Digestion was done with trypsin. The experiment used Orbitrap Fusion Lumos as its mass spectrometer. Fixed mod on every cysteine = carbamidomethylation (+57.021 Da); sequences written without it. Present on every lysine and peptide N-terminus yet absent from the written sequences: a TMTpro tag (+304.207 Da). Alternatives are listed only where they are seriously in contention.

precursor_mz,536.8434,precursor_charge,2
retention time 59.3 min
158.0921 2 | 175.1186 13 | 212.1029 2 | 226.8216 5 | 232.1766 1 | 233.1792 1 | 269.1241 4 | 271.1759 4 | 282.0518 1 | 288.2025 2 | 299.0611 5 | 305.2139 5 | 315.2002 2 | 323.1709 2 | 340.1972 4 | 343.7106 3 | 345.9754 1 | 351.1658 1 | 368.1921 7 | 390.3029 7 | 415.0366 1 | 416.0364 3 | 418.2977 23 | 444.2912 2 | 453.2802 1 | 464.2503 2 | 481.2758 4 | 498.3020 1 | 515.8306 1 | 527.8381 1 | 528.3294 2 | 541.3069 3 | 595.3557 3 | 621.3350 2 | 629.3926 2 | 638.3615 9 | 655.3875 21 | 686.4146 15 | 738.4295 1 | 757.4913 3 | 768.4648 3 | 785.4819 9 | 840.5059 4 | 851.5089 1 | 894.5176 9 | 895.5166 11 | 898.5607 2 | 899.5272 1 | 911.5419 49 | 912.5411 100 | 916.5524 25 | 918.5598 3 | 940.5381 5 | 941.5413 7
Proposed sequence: LPNGVLR
Certainty: 0.99
Calculated monoisotopic mass: 1071.6725 Da; Precursor mass error: -0.3 ppm
Peak annotations:
175.1186 → y(1)+
288.2025 → y(2)+
444.2912 → y(4)+
655.3875 → y(6)+
418.2977 → b(1)+
629.3926 → b(3)+
686.4146 → b(4)+
785.4819 → b(5)+
898.5607 → b(6)+
158.0921 → y(1)-NH3+
271.1759 → y(2)-NH3+
541.3069 → y(5)-NH3+
638.3615 → y(6)-NH3+
390.3029 → a(1)+
757.4913 → a(5)+
527.8381 → prec-H2O++
528.3294 → prec-NH3++
269.1241 → internal PNG
368.1921 → internal PNGV
481.2758 → internal PNGVL
305.2139 → whole tag